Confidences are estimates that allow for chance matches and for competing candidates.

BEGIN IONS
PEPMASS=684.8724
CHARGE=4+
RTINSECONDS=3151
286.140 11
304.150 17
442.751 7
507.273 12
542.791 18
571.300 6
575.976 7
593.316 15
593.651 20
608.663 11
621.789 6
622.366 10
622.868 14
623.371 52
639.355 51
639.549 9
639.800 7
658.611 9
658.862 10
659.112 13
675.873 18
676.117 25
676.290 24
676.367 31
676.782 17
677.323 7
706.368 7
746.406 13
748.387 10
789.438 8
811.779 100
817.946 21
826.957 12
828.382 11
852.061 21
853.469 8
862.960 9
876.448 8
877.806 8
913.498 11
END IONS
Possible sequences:
1. RNTLVASAAEAGGAAAGAGKVGEKVPVPTS (90%)
Precursor error: +1.4 ppm | Backbone bonds with an ion: 10 of 29 | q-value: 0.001 | Protein's organism: Chlamydomonas reinhardtii | Precursor neutral mass: 2735.460 Da
Fragment matches:
- y3-18, 286.140
- y3, 304.150
- b9^2+, 442.751
- b10^2+, 507.273
- b11^2+, 542.791
- b12^2+, 571.300
- b21^3+, 608.663
- b16^2+, 706.368
- b25^3+, 746.406
- y18-18^2+, 789.438
- b27^3+, 811.779
- y19-18^2+, 817.946
- y19^2+, 826.957
- y20-18^2+, 853.469
- b20^2+, 862.960
- b29^3+, 877.806
- y9, 913.498

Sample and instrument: The sample is from Chlamydomonas reinhardtii. Sample conditions: run type: fraction series; strain: UTEX 90; material: whole-cell native extract; treatment: DSSO crosslinking (0.5 mM, 1 hour); extract: size exclusion chromatography fraction of native extract; fraction: SEC fraction 15. The peptides result from digestion with chymotrypsin. Setup: Orbitrap Fusion Lumos, CID.